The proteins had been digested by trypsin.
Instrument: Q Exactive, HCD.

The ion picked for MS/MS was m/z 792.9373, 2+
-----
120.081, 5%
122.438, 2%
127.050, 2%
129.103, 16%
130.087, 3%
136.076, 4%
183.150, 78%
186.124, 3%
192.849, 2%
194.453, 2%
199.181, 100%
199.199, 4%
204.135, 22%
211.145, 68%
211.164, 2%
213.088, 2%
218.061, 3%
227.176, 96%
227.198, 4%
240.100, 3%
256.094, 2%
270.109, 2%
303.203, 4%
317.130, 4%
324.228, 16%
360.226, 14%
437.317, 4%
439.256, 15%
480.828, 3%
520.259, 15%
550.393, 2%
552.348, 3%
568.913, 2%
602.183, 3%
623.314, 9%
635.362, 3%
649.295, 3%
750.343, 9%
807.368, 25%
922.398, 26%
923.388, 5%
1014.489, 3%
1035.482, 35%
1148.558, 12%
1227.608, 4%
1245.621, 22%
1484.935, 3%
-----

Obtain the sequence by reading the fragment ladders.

From precursor m/z 792.9373 and charge 2+, the neutral mass comes to 1583.860 Da.

y ladder from the C-terminus, baseline water + proton = 19.018:
y2 204.135: +185.117 = tentatively G + K, order unknown
y3 303.203: +99.068 = V
y4 360.226: +57.023 = G
y5 520.259: +160.033 = C(+57.02)
y6 649.295: +129.036 = E
y7 750.343: +101.048 = T
y8 807.368: +57.025 = G
y9 922.398: +115.030 = D
y10 1035.482: +113.084 = L/I
y11 1148.558: +113.076 = L/I
y12 1245.621: +97.063 = P
From the last y ion to the whole peptide (MH+): 339.25 = a gap, not read here

b series, N-terminal residue first, counted from a proton (1.007):
b2 227.176: +226.169 = tentatively L/I + L/I
b4 437.317: +210.141 = tentatively L/I + P, order unknown
b5 550.393: +113.076 = L/I

From b 227.176, y 1245.621 and the neutral mass: 113.08 = L/I

These singly charged ions give only part of the sequence: <gap 226.169>LPLLDGTEC[Carbamidomethyl]GV<gap 185.117>. Read L as L or I.

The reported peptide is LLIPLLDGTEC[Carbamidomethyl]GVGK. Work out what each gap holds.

Gap 226.169 -> LL (226.168)
Gap 185.117 -> GK (185.116)
Calculated mass 1583.859 Da; observed 1583.860 Da.

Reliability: very high
Ions assigned: 199.181 a2 | 227.176 b2 | 183.150 internal-IP-CO | 211.145 internal-IP | 1035.482 y10 | 922.398 y9 | 807.368 y8 | 204.135 y2 | 1245.621 y12 | 324.228 internal-LIP | 129.103 y1-H2O | 520.259 y5 | 439.256 internal-PLLD | 360.226 y4 | 1148.558 y11 | 623.314 y12^2 | 750.343 y7 | 317.130 internal-C[Carbamidomethyl]GV | 1227.608 y12-H2O | 303.203 y3 | 437.317 b4 | 186.124 y2-H2O | 218.061 internal-C[Carbamidomethyl]G | 649.295 y6 | 130.087 y1-NH3 | 550.393 b5